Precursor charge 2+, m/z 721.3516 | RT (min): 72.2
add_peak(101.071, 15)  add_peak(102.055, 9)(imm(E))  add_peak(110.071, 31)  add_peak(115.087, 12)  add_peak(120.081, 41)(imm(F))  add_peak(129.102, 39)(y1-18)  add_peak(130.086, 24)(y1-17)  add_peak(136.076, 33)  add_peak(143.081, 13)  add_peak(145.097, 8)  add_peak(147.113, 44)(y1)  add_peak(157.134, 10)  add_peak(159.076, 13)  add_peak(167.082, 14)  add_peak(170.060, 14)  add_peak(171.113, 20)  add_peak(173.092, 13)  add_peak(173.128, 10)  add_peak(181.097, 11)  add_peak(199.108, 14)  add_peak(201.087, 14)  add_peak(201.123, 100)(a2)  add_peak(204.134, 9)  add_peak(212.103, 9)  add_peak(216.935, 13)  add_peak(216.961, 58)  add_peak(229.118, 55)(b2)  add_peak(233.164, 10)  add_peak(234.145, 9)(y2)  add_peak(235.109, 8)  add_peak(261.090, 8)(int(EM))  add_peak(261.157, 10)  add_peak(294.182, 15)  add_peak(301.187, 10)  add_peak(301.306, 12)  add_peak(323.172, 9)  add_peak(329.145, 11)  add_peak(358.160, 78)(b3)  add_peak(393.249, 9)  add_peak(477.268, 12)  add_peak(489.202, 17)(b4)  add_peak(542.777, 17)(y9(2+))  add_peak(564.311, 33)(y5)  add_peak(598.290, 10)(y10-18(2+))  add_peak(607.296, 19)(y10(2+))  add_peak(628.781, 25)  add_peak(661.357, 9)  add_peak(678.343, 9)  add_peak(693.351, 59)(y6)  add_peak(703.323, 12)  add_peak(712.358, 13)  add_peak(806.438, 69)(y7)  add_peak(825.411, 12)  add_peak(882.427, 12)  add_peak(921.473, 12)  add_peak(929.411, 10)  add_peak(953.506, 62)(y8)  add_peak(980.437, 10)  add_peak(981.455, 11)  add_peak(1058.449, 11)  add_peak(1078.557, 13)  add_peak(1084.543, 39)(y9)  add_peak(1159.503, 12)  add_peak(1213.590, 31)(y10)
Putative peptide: DIEMFLESSRSK (prob. 0.99)
Molecular formula: C61H100N16O22S; Calculated monoisotopic mass: 1440.6919 Da; Precursor error: -2.2 ppm; Cleavages seen: 8 of 11; From protein: Striatin-interacting protein 1 (Strip1, Q8C079); Precursor neutral mass: 1440.689 Da; Residues the ladder does not order: D1-I2, S8-R10

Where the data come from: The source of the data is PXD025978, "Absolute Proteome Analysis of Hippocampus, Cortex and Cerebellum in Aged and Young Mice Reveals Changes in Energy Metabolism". Sample from Mus musculus. Digestion enzyme: trypsin. Precursors were fragmented using HCD; instrument: Q Exactive HF.